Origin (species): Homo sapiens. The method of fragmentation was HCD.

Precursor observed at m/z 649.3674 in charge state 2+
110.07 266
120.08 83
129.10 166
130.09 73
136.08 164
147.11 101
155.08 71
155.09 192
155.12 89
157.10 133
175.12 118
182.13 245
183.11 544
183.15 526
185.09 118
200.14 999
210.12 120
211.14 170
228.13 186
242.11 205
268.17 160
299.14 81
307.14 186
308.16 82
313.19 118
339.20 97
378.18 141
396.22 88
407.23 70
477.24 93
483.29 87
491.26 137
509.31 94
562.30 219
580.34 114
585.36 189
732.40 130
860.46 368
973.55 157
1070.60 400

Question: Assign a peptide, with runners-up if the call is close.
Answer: QVPLGAGIALAC(cam)K
How sure: 0.99

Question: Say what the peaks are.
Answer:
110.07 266 unassigned
120.08 83 unassigned
129.10 166 y1-H2O
130.09 73 y1-NH3
136.08 164 unassigned
147.11 101 y1
155.08 71 unassigned
155.09 192 unassigned
155.12 89 unassigned
157.10 133 unassigned
175.12 118 unassigned
182.13 245 unassigned
183.11 544 unassigned
183.15 526 PL-CO internal
185.09 118 unassigned
200.14 999 a2
210.12 120 b2-H2O
211.14 170 PL internal
228.13 186 b2
242.11 205 unassigned
268.17 160 PLG internal
299.14 81 unassigned
307.14 186 y2
308.16 82 b3-NH3
313.19 118 AGIA internal
339.20 97 PLGA internal
378.18 141 y3
396.22 88 PLGAG internal
407.23 70 unassigned
477.24 93 unassigned
483.29 87 unassigned
491.26 137 y4
509.31 94 PLGAGI internal
562.30 219 y5
580.34 114 unassigned
585.36 189 unassigned
732.40 130 y7
860.46 368 y9
973.55 157 y10
1070.60 400 y11

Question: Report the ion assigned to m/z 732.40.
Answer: m/z 732.40 is assigned as y7, that is, the last 7 residues (GIALACK), charge 1+.